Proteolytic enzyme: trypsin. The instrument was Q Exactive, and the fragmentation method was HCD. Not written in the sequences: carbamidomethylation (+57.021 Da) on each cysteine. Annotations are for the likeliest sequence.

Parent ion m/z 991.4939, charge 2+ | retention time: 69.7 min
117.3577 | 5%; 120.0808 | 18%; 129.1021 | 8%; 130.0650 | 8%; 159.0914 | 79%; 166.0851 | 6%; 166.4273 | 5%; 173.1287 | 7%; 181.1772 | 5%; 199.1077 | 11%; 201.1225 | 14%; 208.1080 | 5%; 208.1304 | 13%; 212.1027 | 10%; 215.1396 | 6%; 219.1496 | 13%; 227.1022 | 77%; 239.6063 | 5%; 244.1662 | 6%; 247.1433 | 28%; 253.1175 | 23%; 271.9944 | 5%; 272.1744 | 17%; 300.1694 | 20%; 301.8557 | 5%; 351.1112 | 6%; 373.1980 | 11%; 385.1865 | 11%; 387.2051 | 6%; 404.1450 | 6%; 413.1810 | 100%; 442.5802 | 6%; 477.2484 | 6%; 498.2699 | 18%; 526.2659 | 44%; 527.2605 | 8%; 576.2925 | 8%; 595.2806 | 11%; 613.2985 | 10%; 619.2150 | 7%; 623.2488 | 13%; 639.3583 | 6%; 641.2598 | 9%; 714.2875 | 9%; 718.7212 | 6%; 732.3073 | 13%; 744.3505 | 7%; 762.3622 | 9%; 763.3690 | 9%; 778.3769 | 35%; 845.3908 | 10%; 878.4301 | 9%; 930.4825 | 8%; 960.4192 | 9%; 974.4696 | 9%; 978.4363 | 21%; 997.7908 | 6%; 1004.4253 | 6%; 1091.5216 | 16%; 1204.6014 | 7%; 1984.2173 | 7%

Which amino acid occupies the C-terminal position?
Phenylalanine, F.

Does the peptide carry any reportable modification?
None to report.

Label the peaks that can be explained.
[(166.09, "y1 +F"), (253.12, "y2 +S"), (778.38, "y6"), (247.14, "b2 +VF"), (576.29, "b5 +ITD"), (762.36, "b7 +DA"), (978.44, "b9 +TD"), (1091.52, "b10 +L"), (1204.60, "b11 +I"), (744.35, "b7-H2O"), (845.39, "b8-H2O"), (960.42, "b9-H2O"), (219.15, "a2"), (413.18, "internal PEW"), (526.27, "internal IPEW"), (613.30, "internal PEWLS"), (120.08, "imm(F)"), (159.09, "imm(W)")]

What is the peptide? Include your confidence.
VFITDDATDLIPEWLSF
ID confidence: 99%

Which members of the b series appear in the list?
b2, b5, b7, b9, b10 and b11.

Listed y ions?
y1, y2 and y6.

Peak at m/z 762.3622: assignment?
Ion: b7. m/z: 762.3622. Corresponds to the first 7 residues (VFITDDA), charge 1+.